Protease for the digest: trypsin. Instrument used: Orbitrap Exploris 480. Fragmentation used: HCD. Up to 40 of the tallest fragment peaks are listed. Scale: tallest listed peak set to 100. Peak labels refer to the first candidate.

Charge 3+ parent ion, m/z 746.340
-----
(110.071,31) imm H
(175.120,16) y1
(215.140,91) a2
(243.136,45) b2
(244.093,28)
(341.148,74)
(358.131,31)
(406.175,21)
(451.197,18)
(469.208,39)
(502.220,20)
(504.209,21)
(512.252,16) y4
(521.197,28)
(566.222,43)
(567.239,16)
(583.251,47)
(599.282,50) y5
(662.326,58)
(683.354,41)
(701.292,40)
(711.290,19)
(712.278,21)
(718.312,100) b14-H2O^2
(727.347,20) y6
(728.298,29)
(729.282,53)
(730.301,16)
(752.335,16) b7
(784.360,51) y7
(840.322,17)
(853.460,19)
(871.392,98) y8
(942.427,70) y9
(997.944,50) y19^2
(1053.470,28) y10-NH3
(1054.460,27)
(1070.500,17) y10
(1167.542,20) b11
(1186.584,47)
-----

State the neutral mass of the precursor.
2235.998 Da [(m/z − 1.00728) × 3].

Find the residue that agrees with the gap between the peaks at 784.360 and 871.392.
The match is serine (S): gap 87.032, residue mass 87.032.

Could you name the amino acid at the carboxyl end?
Arginine [R].

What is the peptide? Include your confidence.
LEGEDAHLSSQQASGQSYSSR
Estimated probability: 0.99

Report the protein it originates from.
Keratin, type I cytoskeletal 16 (KRT16, P08779), residues 421 to 441.

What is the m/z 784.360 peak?
m/z 784.360 is assigned as y7, that is, the last 7 residues (GQSYSSR), charge 1+.